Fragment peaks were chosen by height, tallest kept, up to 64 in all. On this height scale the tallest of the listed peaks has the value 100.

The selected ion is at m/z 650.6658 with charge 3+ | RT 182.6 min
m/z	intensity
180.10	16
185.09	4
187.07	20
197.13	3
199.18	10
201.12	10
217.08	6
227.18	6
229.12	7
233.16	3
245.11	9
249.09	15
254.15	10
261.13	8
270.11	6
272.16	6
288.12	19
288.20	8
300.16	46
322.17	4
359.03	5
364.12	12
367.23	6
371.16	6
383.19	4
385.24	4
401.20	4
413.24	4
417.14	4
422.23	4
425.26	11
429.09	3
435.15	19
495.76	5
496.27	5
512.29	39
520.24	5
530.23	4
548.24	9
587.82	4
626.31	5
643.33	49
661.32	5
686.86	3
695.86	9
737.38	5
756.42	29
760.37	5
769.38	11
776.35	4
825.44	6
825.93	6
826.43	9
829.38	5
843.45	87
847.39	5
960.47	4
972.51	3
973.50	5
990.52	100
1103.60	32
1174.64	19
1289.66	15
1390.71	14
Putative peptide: ADLLM[Oxidation]TDALFSLMSHLR
Probability correct: 99%
PTMs: oxidation on M5 | Formula: C85H140N22O26S2 | Calculated monoisotopic mass: 1948.9751 Da | Precursor error: +0.3 ppm | Matched intensity: 88% | Neutral mass: 1948.976 Da
Fragment matches:
* 187.07 = b2
* 199.18 = internal LL-28
* 201.12 = internal SL
* 217.08 = internal TD
* 227.18 = internal LL
* 229.12 = internal DL
* 249.09 = internal M[Oxidation]T
* 261.13 = internal LM[Oxidation]
* 270.11 = internal TDA-18
* 272.16 = a3
* 288.12 = internal TDA
* 288.20 = y2
* 300.16 = b3
* 322.17 = y5^2
* 364.12 = internal M[Oxidation]TD
* 385.24 = a4
* 401.20 = internal TDAL
* 413.24 = b4
* 422.23 = y7^2
* 425.26 = y3
* 435.15 = internal M[Oxidation]TDA
* 495.76 = y8^2
* 512.29 = y4
* 587.82 = y10^2
* 626.31 = y5-17
* 643.33 = y5
* 661.32 = b6
* 686.86 = y12-18^2
* 695.86 = y12^2
* 737.38 = y13-64^2
* 756.42 = y6
* 760.37 = y13-18^2
* 769.38 = y13^2
* 776.35 = b7
* 825.44 = y7-18
* 825.93 = y14^2
* 826.43 = y7-17
* 829.38 = b8-18
* 843.45 = y7
* 847.39 = b8
* 960.47 = b9
* 972.51 = y8-18
* 973.50 = y8-17
* 990.52 = y8
* 1103.60 = y9
* 1174.64 = y10
* 1289.66 = y11
* 1390.71 = y12

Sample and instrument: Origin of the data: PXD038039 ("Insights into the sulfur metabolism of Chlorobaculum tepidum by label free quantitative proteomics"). Origin (species): Chlorobaculum tepidum TLS. Label-free proteomics of the green sulfur bacterium Chlorobaculum tepidum at different metabolic states: sulfur production (10 h), start (20 h) and end (40 h) of sulfur consumption after incubation. Whole cell lysates and purified extracellular sulfur globules were analysed. The sample: material: whole cell lysate; time: 20 hours post incubation. Protease used: trypsin. The experiment used HCD for fragmentation.